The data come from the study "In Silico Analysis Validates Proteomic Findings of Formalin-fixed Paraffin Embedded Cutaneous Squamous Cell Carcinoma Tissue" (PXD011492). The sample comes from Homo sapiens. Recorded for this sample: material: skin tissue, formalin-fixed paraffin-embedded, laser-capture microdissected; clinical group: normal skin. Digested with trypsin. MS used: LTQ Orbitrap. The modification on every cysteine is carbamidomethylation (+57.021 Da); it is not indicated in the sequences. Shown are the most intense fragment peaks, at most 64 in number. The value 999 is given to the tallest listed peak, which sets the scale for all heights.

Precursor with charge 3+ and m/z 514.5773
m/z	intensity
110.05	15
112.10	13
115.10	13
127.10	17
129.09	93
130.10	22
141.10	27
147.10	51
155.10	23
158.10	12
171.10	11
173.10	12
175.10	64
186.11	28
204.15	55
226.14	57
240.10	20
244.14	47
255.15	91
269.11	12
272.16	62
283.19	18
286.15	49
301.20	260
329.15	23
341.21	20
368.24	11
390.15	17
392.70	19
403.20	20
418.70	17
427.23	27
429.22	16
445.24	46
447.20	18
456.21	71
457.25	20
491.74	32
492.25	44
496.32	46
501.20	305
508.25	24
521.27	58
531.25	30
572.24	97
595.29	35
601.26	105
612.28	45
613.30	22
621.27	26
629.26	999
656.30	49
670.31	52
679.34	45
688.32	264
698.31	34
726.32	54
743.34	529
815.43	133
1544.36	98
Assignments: 445.24 [y5], 688.32 [y8], 457.25 [y10(2+)], 521.27 [y12(2+)], 329.15 [b3], 501.20 [b5], 572.24 [b6], 629.26 [b7], 726.32 [b8], 456.21 [b10(2+)], 491.74 [b11(2+)], 621.27 [b14(2+)], 698.31 [b16(2+)], 427.23 [y5-18], 613.30 [y7-18], 670.31 [y8-18], 418.70 [b9-18(2+)], 612.28 [b14-18(2+)], 601.26 [a7]
Possible peptides:
1. GDRGDAGPKGADGSPGK: 0.99
Mods: none
Elemental formula: C61H100N22O25
Theoretical neutral mass: 1540.7230 Da
Error: -8.4 ppm
Share of listed intensity explained: 51%
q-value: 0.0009
From protein: Collagen alpha-1(I) chain (COL1A1, P02452)
Position in protein: 743-759
Neutral mass: 1540.710 Da
Order taken from the database: G1-R3, G4-D5, G13-S14, P15-G16